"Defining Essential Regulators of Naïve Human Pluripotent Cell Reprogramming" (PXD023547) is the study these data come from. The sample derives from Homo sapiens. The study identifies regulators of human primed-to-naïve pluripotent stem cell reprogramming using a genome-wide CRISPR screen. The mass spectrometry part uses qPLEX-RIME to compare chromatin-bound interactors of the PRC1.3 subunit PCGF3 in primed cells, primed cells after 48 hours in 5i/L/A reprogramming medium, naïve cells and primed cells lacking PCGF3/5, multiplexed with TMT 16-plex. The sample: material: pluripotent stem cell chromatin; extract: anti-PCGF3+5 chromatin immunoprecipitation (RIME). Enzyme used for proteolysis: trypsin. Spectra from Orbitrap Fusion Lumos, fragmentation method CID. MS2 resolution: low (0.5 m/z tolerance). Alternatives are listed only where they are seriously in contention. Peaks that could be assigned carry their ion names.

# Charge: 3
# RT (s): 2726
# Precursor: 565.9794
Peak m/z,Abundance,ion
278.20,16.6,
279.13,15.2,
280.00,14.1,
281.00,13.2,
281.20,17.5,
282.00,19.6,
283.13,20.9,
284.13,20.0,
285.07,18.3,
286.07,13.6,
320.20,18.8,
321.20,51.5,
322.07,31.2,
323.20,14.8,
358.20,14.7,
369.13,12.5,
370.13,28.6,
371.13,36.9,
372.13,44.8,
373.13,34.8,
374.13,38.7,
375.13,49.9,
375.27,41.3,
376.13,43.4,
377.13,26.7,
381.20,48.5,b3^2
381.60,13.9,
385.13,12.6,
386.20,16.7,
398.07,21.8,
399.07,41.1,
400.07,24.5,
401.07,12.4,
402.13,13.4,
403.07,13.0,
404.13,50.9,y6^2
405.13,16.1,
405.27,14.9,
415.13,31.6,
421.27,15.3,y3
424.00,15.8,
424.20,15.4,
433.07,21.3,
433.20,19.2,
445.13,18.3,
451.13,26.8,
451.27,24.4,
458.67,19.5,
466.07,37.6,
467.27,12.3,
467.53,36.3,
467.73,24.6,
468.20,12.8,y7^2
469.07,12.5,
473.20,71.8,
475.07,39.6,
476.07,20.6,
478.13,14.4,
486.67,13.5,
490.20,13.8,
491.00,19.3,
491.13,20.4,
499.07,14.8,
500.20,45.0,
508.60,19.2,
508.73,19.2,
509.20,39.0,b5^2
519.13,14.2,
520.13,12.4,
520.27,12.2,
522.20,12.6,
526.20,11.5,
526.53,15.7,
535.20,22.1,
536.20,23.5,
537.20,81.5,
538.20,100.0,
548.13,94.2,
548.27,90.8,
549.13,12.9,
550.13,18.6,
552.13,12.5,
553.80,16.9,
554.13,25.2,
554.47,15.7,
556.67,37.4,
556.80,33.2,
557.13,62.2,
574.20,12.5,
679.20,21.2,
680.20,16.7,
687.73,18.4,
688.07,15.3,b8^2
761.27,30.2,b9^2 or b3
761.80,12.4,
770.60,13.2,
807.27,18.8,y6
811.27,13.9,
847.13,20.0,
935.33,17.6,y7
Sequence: (+304.21)-TLK(+114.03)QQEEVFR
Match probability: 40%
Other candidates: nothing close
Observed mass: 1694.916 Da